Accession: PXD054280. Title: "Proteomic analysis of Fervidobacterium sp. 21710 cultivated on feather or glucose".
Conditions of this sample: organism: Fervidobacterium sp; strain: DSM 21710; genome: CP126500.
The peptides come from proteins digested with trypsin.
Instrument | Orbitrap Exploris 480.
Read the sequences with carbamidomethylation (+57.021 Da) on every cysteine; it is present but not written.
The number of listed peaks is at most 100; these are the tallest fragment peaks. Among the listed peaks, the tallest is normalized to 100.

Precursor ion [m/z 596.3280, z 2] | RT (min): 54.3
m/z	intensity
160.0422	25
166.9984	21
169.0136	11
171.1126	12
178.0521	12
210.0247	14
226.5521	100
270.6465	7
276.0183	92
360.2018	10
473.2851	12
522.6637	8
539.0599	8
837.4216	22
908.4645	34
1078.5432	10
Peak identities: 360.2018 [y_4] | 473.2851 [y_5 +L] | 837.4216 [y_8 +SNY] | 908.4645 [y_9 +A] | 1078.5432 [y_11 +GI] | 171.1126 [b_2 +IG]
Best candidate: IGIASNYLGAGR
Confidence in the match: 50%
Alternative assignments: IGLASNYLGAGR, probability 50%
Precursor neutral mass: 1190.641 Da